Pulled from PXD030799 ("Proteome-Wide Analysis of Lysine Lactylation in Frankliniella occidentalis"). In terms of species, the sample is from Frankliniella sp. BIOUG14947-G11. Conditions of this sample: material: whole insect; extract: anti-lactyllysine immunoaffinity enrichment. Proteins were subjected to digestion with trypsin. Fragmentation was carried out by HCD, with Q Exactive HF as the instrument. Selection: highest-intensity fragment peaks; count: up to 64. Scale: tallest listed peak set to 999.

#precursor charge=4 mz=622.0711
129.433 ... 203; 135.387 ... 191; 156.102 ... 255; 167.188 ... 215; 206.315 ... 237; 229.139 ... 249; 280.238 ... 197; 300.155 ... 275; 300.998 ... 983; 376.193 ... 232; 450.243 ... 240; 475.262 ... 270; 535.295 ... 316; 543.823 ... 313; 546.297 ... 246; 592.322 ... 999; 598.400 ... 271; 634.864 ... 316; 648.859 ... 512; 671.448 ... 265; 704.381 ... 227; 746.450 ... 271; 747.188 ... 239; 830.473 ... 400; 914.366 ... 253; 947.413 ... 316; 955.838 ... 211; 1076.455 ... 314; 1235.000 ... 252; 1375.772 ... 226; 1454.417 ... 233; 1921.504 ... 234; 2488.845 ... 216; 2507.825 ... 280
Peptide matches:
1. NHIHGINILGNIIEGNDDAVNSR: 90%
Modified residues: none | Chemical formula: C104H169N35O36 | Theoretical neutral mass: 2484.2469 Da | Bonds covered: 9 of 22 | From protein: Allergen Cr-PI-like (LOC113214392, A0A6J1TCU3)
Marked peaks:
- y3+, 376.193
- y4+, 475.262
- y5+, 546.297
- y9+, 947.413
- y10+, 1076.455
- b8++, 450.243
- b10++, 535.295
- b11++, 592.322
- b12++, 648.859
- int IEG, 300.155